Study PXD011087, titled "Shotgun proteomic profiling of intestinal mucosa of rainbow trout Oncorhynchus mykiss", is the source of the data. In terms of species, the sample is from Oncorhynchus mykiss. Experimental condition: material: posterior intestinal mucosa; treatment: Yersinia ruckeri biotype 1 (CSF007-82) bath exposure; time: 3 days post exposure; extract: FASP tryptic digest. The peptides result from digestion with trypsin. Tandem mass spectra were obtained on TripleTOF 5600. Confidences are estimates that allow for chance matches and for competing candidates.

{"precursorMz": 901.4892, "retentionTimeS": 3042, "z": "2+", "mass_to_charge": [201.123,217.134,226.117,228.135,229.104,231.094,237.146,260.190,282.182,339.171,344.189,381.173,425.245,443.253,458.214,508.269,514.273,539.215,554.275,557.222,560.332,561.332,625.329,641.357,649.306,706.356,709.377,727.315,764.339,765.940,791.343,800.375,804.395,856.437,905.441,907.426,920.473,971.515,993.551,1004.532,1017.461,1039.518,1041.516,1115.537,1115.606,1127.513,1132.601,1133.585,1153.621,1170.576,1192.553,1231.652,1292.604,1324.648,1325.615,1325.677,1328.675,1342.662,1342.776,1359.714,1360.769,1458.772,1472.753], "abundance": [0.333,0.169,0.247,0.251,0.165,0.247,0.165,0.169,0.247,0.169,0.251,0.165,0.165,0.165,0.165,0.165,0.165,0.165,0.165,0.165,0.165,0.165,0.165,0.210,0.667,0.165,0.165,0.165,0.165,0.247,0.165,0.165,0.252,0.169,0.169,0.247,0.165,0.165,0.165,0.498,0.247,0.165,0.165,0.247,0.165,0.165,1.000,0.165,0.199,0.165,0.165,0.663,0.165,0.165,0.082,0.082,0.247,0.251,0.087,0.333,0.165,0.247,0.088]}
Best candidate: ITEVQVQVTENTEALK - fairly high, 90%
Modifications: none | Chemical formula: C77H132N20O29 | Explained intensity: 33% | Backbone bonds with an ion: 9 of 15 | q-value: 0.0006 | Measured neutral mass: 1800.964 Da
Peak identities:
b4-H2O+	425.245
b4+	443.253
b5-NH3+	554.275
y5+	561.332
y7+	804.395
y8+	905.441
y9+	1004.532
y10-NH3+	1115.537
y10+	1132.601
y11+	1231.652
b12-H2O+	1324.648
b12-NH3+	1325.677
b12+	1342.662
y12+	1359.714
y13+	1458.772